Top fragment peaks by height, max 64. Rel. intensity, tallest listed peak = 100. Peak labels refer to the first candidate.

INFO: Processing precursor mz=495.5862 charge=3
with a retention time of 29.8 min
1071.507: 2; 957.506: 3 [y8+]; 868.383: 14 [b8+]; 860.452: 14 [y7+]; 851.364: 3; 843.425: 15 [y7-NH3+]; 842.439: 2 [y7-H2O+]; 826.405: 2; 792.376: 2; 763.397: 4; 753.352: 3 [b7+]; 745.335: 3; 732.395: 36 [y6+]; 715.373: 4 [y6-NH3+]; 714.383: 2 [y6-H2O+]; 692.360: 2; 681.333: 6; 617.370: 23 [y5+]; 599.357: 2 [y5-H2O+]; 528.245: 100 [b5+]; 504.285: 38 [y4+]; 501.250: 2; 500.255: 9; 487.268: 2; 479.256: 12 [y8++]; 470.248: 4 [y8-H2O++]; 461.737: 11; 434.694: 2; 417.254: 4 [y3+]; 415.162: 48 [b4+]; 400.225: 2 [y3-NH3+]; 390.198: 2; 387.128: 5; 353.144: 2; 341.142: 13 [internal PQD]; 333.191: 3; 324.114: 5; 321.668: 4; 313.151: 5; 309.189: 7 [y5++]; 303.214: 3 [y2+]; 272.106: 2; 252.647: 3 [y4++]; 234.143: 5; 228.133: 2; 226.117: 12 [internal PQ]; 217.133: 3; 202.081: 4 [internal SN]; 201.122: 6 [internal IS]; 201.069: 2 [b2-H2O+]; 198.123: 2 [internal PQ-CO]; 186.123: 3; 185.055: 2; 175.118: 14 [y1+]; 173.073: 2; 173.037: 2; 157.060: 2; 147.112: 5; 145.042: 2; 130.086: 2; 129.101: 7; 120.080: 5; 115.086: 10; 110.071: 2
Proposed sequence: M(ox)AVD(-h2o)LPQDISNKR (80%)
Measured neutral mass: 1483.737 Da

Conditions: Sample organism: Homo sapiens. Sample conditions: strain: A549; material: cell lysate immunoprecipitate; extract: anti-FLAG immunoprecipitation. Cleaved with trypsin. Fragment spectra were generated by HCD and measured on Orbitrap Exploris 480.